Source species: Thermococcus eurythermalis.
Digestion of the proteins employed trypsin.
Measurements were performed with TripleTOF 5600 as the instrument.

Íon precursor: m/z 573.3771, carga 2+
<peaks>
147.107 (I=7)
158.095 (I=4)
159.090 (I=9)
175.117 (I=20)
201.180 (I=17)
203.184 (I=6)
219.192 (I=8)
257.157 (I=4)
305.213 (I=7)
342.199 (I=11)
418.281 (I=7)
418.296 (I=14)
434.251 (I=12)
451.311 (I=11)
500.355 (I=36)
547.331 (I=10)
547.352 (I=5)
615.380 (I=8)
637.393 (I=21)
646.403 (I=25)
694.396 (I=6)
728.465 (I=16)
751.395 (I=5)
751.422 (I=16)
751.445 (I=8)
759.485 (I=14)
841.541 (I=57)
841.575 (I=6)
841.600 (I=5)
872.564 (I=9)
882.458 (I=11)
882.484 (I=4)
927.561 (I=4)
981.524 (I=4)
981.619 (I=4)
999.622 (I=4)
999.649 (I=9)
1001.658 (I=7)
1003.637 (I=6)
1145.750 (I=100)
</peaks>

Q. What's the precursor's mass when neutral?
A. It comes to 1144.740 Da, via (m/z − 1.00728) × 2.

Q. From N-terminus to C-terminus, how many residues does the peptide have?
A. Its length is 7 residues.

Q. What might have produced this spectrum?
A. {"[iTRAQ8plex]-LLDIIVR": "confident, 99%"}

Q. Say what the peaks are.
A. 175.117: y1; 500.355: y4; 615.380: y5; 728.465: y6; 418.296: b1; 646.403: b3; 759.485: b4; 872.564: b5; 158.095: y1-17; 257.157: y2-17; 1145.750: prec; 342.199: int(LDI); 305.213: tag ion

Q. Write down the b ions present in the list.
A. b1, b3, b4 and b5.

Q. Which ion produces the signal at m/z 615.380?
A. The identity of the m/z 615.380 peak is y5: the last 5 residues (DIIVR), charge 1+.

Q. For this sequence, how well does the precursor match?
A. The theoretical m/z is 573.3816, which gives an error of -7.8 ppm.